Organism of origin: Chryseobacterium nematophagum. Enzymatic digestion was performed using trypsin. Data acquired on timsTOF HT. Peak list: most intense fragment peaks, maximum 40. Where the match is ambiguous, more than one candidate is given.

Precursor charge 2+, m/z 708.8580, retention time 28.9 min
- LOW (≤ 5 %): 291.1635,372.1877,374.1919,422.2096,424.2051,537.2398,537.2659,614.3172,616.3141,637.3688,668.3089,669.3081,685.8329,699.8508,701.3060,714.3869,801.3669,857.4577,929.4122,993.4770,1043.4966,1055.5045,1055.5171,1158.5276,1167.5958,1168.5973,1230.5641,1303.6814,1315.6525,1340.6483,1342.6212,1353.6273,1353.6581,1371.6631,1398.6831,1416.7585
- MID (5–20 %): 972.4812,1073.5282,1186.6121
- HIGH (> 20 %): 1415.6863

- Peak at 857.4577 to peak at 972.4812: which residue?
  A residue mass of 115.0269, that of aspartate (D), matches the observed gap of 115.0235.

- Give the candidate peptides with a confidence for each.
  TELTDGYNKFTK [99%]

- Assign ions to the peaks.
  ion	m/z
y9++	537.2659
y5	637.3688
precursor-H2O++	699.8508
y7	857.4577
y8	972.4812
y9-H2O	1055.5171
y9	1073.5282
y10-H2O	1168.5973
y10	1186.6121
y11	1315.6525